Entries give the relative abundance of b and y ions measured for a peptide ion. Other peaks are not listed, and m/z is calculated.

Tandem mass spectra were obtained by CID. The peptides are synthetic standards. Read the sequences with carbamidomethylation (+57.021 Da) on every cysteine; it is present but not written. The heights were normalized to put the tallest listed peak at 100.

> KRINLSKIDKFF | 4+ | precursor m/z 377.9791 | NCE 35
133.434:1 [b3+++]
143.105:1 [b2++]
166.086:30 [y1]
171.448:1 [b4+++]
199.647:1 [b3++]
209.143:1 [b5+++]
256.669:1 [b4++]
266.490:1 [y6+++]
278.642:1 [y4++]
280.852:3 [b7+++]
285.203:1 [b2]
295.501:2 [y7+++]
313.155:36 [y2]
313.211:36 [b5++]
318.547:6 [b8+++]
333.195:6 [y8+++]
335.184:34 [y5++]
356.727:11 [b6++]
356.889:11 [b9+++]
371.210:3 [y9+++]
398.287:2 [b3]
399.587:12 [b10+++]
408.904:12 [y10+++]
420.774:13 [b7++]
441.250:9 [y3]
442.747:100 [y7++]
448.610:11 [b11+++]
460.938:71 [y11+++]
499.289:23 [y8++]
512.330:1 [b4]
534.830:4 [b9++]
556.277:37 [y4]
556.311:37 [y9++]
612.853:14 [y10++]
625.414:1 [b5]
669.361:5 [y5]
712.446:2 [b6]
797.456:1 [y6]
884.488:1 [y7]
997.572:1 [y8]

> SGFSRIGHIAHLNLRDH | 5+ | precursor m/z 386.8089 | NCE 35
136.055:1 [y2++]
143.073:1 [y3+++]
145.061:50 [b2]
156.077:17 [y1]
214.106:1 [y3++]
218.782:2 [y5+++]
256.477:1 [y6+++]
268.135:7 [b5++]
270.648:3 [y4++]
271.104:3 [y2]
281.480:7 [b8+++]
292.129:10 [b3]
302.163:24 [y7+++]
319.175:12 [b9+++]
324.677:3 [b6++]
325.842:13 [y8+++]
327.670:11 [y5++]
342.854:28 [b10+++]
353.188:2 [b7++]
379.161:6 [b4]
409.223:21 [y10+++]
421.717:56 [b8++]
426.235:2 [b12+++]
427.205:73 [y3]
428.230:35 [y11+++]
452.741:100 [y7++]
464.249:35 [b13+++]
465.925:36 [y12+++]
478.259:13 [b9++]
488.260:48 [y8++]
513.778:6 [b10++]
517.959:5 [y13+++]
535.262:4 [b5]
540.289:17 [y4]
544.802:62 [y9++]
546.969:75 [y14+++]
582.307:3 [b11++]
592.320:1 [b16+++]
595.992:1 [y15+++]
613.331:3 [y10++]
614.999:1 [y16+++]
641.842:2 [y11++]
648.346:1 [b6]
654.332:12 [y5]
698.384:5 [y12++]
705.368:2 [b7]
752.413:1 [b14++]
767.416:5 [y6]
842.427:1 [b8]
904.475:1 [y7]

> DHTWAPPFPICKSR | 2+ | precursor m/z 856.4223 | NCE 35
253.093:2 [b2]
262.151:1 [y2]
354.141:4 [b3]
390.246:1 [y3]
403.185:1 [b7++]
454.245:1 [y7++]
525.246:1 [b9++]
540.220:4 [b4]
550.277:2 [y4]
551.297:7 [y9++]
586.816:1 [y10++]
611.257:22 [b5]
663.361:1 [y5]
679.856:2 [y11++]
708.310:2 [b6]
730.379:10 [y12++]
760.413:9 [y6]
769.366:2 [b13++]
798.909:55 [y13++]
805.363:1 [b7]
907.482:2 [y7]
952.431:4 [b8]
1004.535:5 [y8]
1049.484:1 [b9]
1101.587:100 [y9]
1162.568:1 [b10]
1172.625:20 [y10]
1322.599:1 [b11]
1358.704:9 [y11]
1450.694:1 [b12]
1459.751:3 [y12]
1537.726:2 [b13]

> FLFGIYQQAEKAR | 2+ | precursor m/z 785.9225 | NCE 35
246.156:1 [y2]
261.160:4 [b2]
374.251:12 [y3]
408.228:1 [b3]
415.728:1 [y7++]
465.250:9 [b4]
497.259:5 [y8++]
503.294:6 [y4]
553.801:6 [y9++]
574.331:13 [y5]
578.334:6 [b5]
582.312:23 [y10++]
655.846:100 [y11++]
663.348:1 [b11++]
698.867:1 [b12++]
702.389:17 [y6]
712.388:12 [y12++]
741.397:4 [b6]
830.448:27 [y7]
869.456:3 [b7]
993.511:79 [y8]
997.514:3 [b8]
1068.551:3 [b9]
1106.595:8 [y9]
1163.617:20 [y10]
1197.594:6 [b10]
1310.685:18 [y11]
1325.689:2 [b11]
1396.726:3 [b12]
1423.769:2 [y12]